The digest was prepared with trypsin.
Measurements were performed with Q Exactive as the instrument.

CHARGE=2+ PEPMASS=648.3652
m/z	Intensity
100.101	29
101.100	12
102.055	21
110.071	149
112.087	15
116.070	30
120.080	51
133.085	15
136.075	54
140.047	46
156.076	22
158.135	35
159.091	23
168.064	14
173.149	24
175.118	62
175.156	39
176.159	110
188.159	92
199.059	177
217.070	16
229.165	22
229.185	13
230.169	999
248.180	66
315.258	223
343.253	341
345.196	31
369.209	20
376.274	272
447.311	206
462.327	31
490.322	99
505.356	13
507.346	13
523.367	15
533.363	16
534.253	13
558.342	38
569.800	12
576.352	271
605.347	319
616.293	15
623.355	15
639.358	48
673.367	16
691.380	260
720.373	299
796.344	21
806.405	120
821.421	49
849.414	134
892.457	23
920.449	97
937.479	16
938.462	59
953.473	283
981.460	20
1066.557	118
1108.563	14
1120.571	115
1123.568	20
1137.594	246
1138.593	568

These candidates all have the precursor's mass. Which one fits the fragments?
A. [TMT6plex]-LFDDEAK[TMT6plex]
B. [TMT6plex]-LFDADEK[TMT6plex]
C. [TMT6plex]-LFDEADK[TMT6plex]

Option A.

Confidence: firm
Explained peaks:
230.169,whole tag
343.253,b1
605.347,b3
720.373,b4
953.473,y6
376.274,y1
576.352,y3
691.380,y4
315.258,a1
447.311,y2
849.414,b5
806.405,y5
490.322,b2
920.449,b6
120.080,imm(F)
821.421,a5
639.358,precursor-H2O²⁺
558.342,y3-H2O
462.327,a2
892.457,a6
102.055,imm(E)
673.367,y4-H2O